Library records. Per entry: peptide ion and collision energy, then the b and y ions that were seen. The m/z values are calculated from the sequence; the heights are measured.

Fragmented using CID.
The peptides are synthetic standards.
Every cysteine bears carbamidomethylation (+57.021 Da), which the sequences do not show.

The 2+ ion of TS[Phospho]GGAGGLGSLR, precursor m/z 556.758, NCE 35
659.383; 100.0 = y7 / 432.257; 90.0 = y4 / 602.362; 38.0 = y6 / 545.341; 24.0 = y5 / 844.464; 24.0 = y10 / 375.235; 20.0 = y3 / 730.421; 17.0 = y8 / 454.133; 13.0 = b5
269.053; 11.0 = b2 / 288.203; 11.0 = y2 / 787.442; 10.0 = y9 / 383.096; 9.0 = b4 / 422.735; 9.0 = y10^2+ / 175.119; 8.0 = y1 / 511.155; 6.0 = b6 / 506.235; 5.0 = y11^2+
681.260; 5.0 = b8 / 394.225; 3.0 = y9^2+ / 326.075; 2.0 = b3 / 738.282; 2.0 = b9 / 938.398; 2.0 = b11 / 568.176; 1.0 = b7 / 825.314; 1.0 = b10

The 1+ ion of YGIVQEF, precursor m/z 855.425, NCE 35
690.346; 100.0 = b6 / 561.303; 43.0 = b5 / 423.187; 24.0 = y3 / 522.256; 14.0 = y4 / 433.245; 13.0 = b4 / 334.176; 11.0 = b3 / 295.129; 4.0 = y2 / 635.340; 4.0 = y5
692.361; 1.0 = y6

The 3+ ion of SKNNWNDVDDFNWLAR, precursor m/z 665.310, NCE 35
1036.485; 100.0 = y8 / 545.319; 78.0 = y4 / 859.369; 68.0 = b7 / 359.240; 57.0 = y3 / 725.305; 55.0 = b12^2+ / 818.345; 53.0 = b13^2+ / 659.362; 44.0 = y5 / 246.156; 43.0 = y2
594.749; 43.0 = b10^2+ / 874.887; 43.0 = b14^2+ / 479.723; 41.0 = b8^2+ / 537.236; 41.0 = b9^2+ / 806.431; 36.0 = y6 / 921.458; 35.0 = y7 / 910.405; 32.0 = b15^2+ / 630.299; 31.0 = b5
330.177; 30.0 = b3 / 430.188; 30.0 = b7^2+ / 958.438; 27.0 = b8 / 568.280; 26.0 = y9^2+ / 832.876; 26.0 = y13^2+ / 518.746; 25.0 = y8^2+ / 744.342; 25.0 = b6 / 444.220; 15.0 = b4
625.794; 15.0 = y10^2+ / 775.855; 15.0 = y12^2+ / 403.719; 11.0 = y6^2+ / 682.815; 9.0 = y11^2+ / 372.675; 7.0 = b6^2+ / 1073.465; 7.0 = b9 / 461.233; 6.0 = y7^2+ / 889.898; 6.0 = y14^2+
273.163; 5.0 = y4^2+ / 1188.492; 5.0 = b10 / 315.653; 4.0 = b5^2+ / 1135.553; 4.0 = y9 / 1335.560; 3.0 = b11 / 953.945; 2.0 = y15^2+ / 1250.580; 2.0 = y10 / 222.614; 1.0 = b4^2+

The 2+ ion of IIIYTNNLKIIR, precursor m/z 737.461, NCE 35
624.377; 100.0 = y10^2+ / 567.835; 39.0 = y9^2+ / 971.600; 35.0 = y8 / 1134.663; 32.0 = y9 / 870.552; 19.0 = y7 / 1247.747; 18.0 = y10 / 680.919; 17.0 = y11^2+ / 401.287; 12.0 = y3
529.382; 12.0 = y4 / 486.303; 9.0 = y8^2+ / 227.175; 8.0 = b2 / 642.466; 7.0 = y5 / 756.509; 7.0 = y6 / 340.259; 6.0 = b3 / 1186.719; 6.0 = b10 / 288.203; 5.0 = y2
945.540; 5.0 = b8 / 1299.803; 5.0 = b11 / 1073.635; 3.0 = b9 / 435.780; 2.0 = y7^2+ / 503.323; 2.0 = b4 / 604.370; 2.0 = b5 / 718.413; 2.0 = b6 / 832.456; 2.0 = b7
378.758; 1.0 = y6^2+ / 593.863; 1.0 = b10^2+

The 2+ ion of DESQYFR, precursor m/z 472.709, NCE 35
700.341; 100.0 = y5 / 245.077; 55.0 = b2 / 485.251; 36.0 = y3 / 322.187; 20.0 = y2 / 613.309; 17.0 = y4 / 332.109; 9.0 = b3 / 460.167; 9.0 = b4 / 623.231; 9.0 = b5
175.119; 8.0 = y1 / 350.674; 7.0 = y5^2+ / 770.299; 6.0 = b6 / 415.196; 4.0 = y6^2+ / 307.158; 1.0 = y4^2+

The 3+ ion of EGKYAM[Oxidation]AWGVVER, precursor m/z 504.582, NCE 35
559.320; 100.0 = y5 / 403.230; 44.0 = y3 / 477.213; 23.0 = b8^2+ / 373.203; 18.0 = y6^2+ / 745.399; 11.0 = y6 / 304.162; 9.0 = y2 / 408.722; 9.0 = y7^2+ / 555.258; 9.0 = b10^2+
251.653; 8.0 = y4^2+ / 280.164; 8.0 = y5^2+ / 816.436; 5.0 = y7 / 175.119; 4.0 = y1 / 478.230; 4.0 = b4 / 767.339; 4.0 = b7 / 482.239; 3.0 = y8^2+ / 691.848; 3.0 = y12^2+
187.071; 2.0 = b2 / 202.119; 2.0 = y3^2+ / 315.166; 2.0 = b3 / 384.173; 2.0 = b7^2+ / 604.792; 2.0 = b11^2+ / 663.337; 2.0 = y11^2+ / 669.313; 2.0 = b12^2+ / 517.758; 1.0 = y9^2+
696.302; 1.0 = b6

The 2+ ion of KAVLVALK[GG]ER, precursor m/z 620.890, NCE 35
730.421; 100.0 = y5 / 829.489; 71.0 = y6 / 1112.679; 62.0 = y9 / 511.360; 40.0 = b5 / 942.573; 40.0 = y7 / 659.383; 38.0 = y4 / 546.299; 34.0 = y3 / 412.292; 25.0 = b4
582.397; 25.0 = b6 / 1041.641; 23.0 = y8 / 556.843; 20.0 = y9^2+ / 695.481; 14.0 = b7 / 937.619; 12.0 = b8 / 304.162; 9.0 = y2 / 1066.662; 9.0 = b9 / 299.208; 8.0 = b3
521.324; 4.0 = y8^2+ / 200.139; 3.0 = b2 / 471.790; 3.0 = y7^2+ / 533.835; 3.0 = b9^2+ / 175.119; 1.0 = y1

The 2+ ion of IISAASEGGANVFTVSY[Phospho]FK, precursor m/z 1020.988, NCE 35
624.243; 100.0 = y4 / 971.479; 81.0 = b11 / 824.359; 50.0 = y6 / 1369.619; 50.0 = y12 / 1070.548; 48.0 = b12 / 1184.539; 30.0 = y9 / 1417.732; 27.0 = b15 / 723.311; 22.0 = y5
1312.597; 22.0 = y11 / 537.211; 20.0 = y3 / 1585.693; 19.0 = y14 / 1217.616; 18.0 = b13 / 907.904; 17.0 = y17^2+ / 1255.576; 15.0 = y10 / 864.387; 11.0 = y16^2+ / 857.436; 10.0 = b10
729.378; 8.0 = b8 / 1318.664; 7.0 = b14 / 1498.661; 7.0 = y13 / 1504.764; 7.0 = b16 / 1656.731; 7.0 = y15 / 964.445; 6.0 = y18^2+ / 1747.794; 6.0 = b17 / 456.282; 5.0 = b5
672.356; 5.0 = b7 / 828.869; 4.0 = y15^2+ / 1894.862; 4.0 = b18 / 294.181; 3.0 = y2 / 543.314; 3.0 = b6 / 786.399; 3.0 = b9 / 793.350; 3.0 = y14^2+ / 385.245; 1.0 = b4
628.292; 1.0 = y10^2+ / 656.802; 1.0 = y11^2+

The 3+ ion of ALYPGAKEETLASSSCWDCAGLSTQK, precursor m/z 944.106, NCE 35
926.433; 100.0 = b17^2+ / 979.451; 32.0 = y9 / 1184.533; 26.0 = b22^2+ / 1242.062; 26.0 = y23^2+ / 1165.531; 23.0 = y10 / 704.394; 19.0 = y7 / 463.251; 17.0 = y4 / 633.357; 17.0 = y6
829.351; 15.0 = y15^2+ / 1099.480; 13.0 = b20^2+ / 1342.602; 12.0 = b25^2+ / 793.832; 11.0 = y14^2+ / 833.393; 10.0 = b16^2+ / 1063.962; 10.0 = b19^2+ / 1325.561; 10.0 = y11 / 706.800; 9.0 = y12^2+
1244.652; 9.0 = b12 / 583.269; 8.0 = y10^2+ / 830.441; 8.0 = b8 / 1173.615; 8.0 = b11 / 1228.049; 8.0 = b23^2+ / 663.284; 7.0 = y11^2+ / 750.316; 7.0 = y13^2+ / 864.424; 7.0 = y8
1278.573; 7.0 = b24^2+ / 376.219; 6.0 = y3 / 701.398; 6.0 = b7 / 709.862; 6.0 = b14^2+ / 753.378; 6.0 = b15^2+ / 885.893; 6.0 = y16^2+ / 1060.531; 6.0 = b10 / 1065.459; 6.0 = y19^2+
1129.507; 6.0 = y20^2+ / 1331.684; 6.0 = b13 / 576.335; 5.0 = y5 / 622.830; 5.0 = b12^2+ / 1323.594; 5.0 = y24^2+ / 666.346; 4.0 = b13^2+ / 959.483; 4.0 = b9 / 983.946; 4.0 = b18^2+
1127.991; 4.0 = b21^2+ / 1412.593; 4.0 = y12 / 1418.716; 4.0 = b14 / 1505.748; 4.0 = b15 / 1586.657; 4.0 = y14 / 445.245; 3.0 = b4 / 480.245; 3.0 = b9^2+ / 573.303; 3.0 = b6
587.311; 3.0 = b11^2+ / 1000.938; 3.0 = y18^2+ / 1193.536; 3.0 = y22^2+ / 1499.625; 3.0 = y13 / 348.192; 2.0 = b3 / 490.229; 2.0 = y9^2+ / 502.266; 2.0 = b5 / 530.769; 1.0 = b10^2+

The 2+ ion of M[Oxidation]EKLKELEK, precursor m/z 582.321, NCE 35
518.264; 100.0 = b4 / 1017.529; 42.8 = b8 / 759.461; 35.7 = y6 / 646.359; 32.2 = b5 / 444.747; 28.6 = b7^2+ / 508.803; 28.6 = y8^2+ / 888.486; 25.0 = b7 / 887.556; 21.4 = y7
389.239; 17.9 = y3 / 405.180; 14.3 = b3 / 775.402; 14.3 = b6 / 1016.599; 14.3 = y8 / 276.155; 10.7 = y2 / 277.085; 7.1 = b2 / 380.234; 7.1 = y6^2+ / 259.636; 3.6 = b4^2+
323.683; 3.6 = b5^2+

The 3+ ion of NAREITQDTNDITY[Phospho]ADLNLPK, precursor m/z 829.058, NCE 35
779.363; 100.0 = y13^2+ / 1114.518; 95.0 = y9 / 770.441; 76.0 = y7 / 728.840; 59.0 = y12^2+ / 584.315; 53.0 = b5 / 686.329; 52.0 = b12^2+ / 1013.470; 48.0 = y8 / 629.787; 44.0 = b11^2+
951.430; 44.0 = y16^2+ / 557.763; 43.0 = y9^2+ / 614.305; 41.0 = y10^2+ / 813.421; 37.0 = b7 / 1121.505; 36.0 = b19^2+ / 736.852; 35.0 = b13^2+ / 928.448; 32.0 = b8 / 699.404; 31.0 = y6
471.231; 30.0 = b4 / 671.818; 22.0 = y11^2+ / 685.363; 22.0 = b6 / 858.367; 21.0 = b14^2+ / 572.273; 19.0 = b10^2+ / 1064.963; 18.0 = b18^2+ / 357.250; 14.0 = y3 / 1029.496; 14.0 = b9
1227.602; 14.0 = y10 / 1258.566; 14.0 = b11 / 1371.650; 14.0 = b12 / 893.886; 13.0 = b15^2+ / 1007.972; 12.0 = y17^2+ / 1143.539; 12.0 = b10 / 342.188; 11.0 = b3 / 244.166; 10.0 = y2
515.252; 10.0 = b9^2+ / 900.906; 10.0 = y15^2+ / 1072.493; 9.0 = y18^2+ / 1342.629; 8.0 = y11 / 1170.031; 7.0 = b20^2+ / 464.728; 6.0 = b8^2+ / 343.185; 5.0 = b6^2+ / 836.877; 5.0 = y14^2+
407.214; 4.0 = b7^2+ / 1150.544; 4.0 = y19^2+ / 1456.672; 3.0 = y12 / 292.692; 2.0 = y5^2+ / 507.239; 2.0 = y8^2+ / 1557.720; 1.0 = y13